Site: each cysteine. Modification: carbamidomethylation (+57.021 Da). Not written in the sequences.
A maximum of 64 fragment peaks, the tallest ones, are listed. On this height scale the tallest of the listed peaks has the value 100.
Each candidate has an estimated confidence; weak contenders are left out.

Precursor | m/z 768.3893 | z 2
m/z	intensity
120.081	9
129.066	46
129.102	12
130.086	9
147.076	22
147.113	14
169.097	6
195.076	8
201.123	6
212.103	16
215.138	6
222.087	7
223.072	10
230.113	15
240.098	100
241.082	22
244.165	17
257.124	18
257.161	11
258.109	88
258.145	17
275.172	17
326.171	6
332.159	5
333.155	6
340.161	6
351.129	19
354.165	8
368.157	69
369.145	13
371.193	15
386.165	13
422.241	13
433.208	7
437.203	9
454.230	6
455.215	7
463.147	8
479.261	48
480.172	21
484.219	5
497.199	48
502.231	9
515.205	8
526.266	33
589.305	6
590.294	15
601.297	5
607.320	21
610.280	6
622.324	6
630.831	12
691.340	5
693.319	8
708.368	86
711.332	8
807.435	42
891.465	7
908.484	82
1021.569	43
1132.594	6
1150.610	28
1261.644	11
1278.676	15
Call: EQQELTVTQGFQK (confidence 99%)
Mods: none
Chemical formula: C66H106N18O24
Precursor mass error: +0.9 ppm
Cleavages seen: 11 of 12
Protein match: Membrane protein insertase YidC (yidC, Q1CVG1)
Location: 117-129
Taxon: Myxococcus xanthus
Order not fixed by the main ion series: E1-Q2
Fragment ions: {"120.08": "imm. F", "129.10": "y1-H2O", "130.09": "y1-NH3", "147.11": "y1", "201.12": "TV internal", "215.14": "LT internal", "230.11": "a2", "240.10": "b2-H2O", "241.08": "b2-NH3", "257.12": "QQ internal", "257.16": "y2-H2O", "258.11": "b2", "258.15": "y2-NH3", "275.17": "y2", "333.16": "QGF internal", "368.16": "b3-H2O", "369.15": "b3-NH3", "371.19": "QEL internal", "386.17": "b3", "422.24": "y3", "479.26": "y4", "497.20": "b4-H2O", "515.21": "b4", "590.29": "y5-NH3", "607.32": "y5", "610.28": "b5-H2O", "630.83": "y11-H2O^2+", "691.34": "y6-NH3", "708.37": "y6", "711.33": "b6-H2O", "807.44": "y7", "891.47": "y8-NH3", "908.48": "y8", "1021.57": "y9", "1132.59": "y10-H2O", "1150.61": "y10", "1261.64": "y11-NH3", "1278.68": "y11"}

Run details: Derived from Myxococcus xanthus DK 1622. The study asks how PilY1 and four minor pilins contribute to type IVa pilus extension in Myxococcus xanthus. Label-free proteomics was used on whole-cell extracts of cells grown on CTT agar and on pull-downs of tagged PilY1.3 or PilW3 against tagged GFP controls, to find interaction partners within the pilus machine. Experimental condition: strain: DK1622 derivative. Enzyme: trypsin. Acquisition was done on Q Exactive.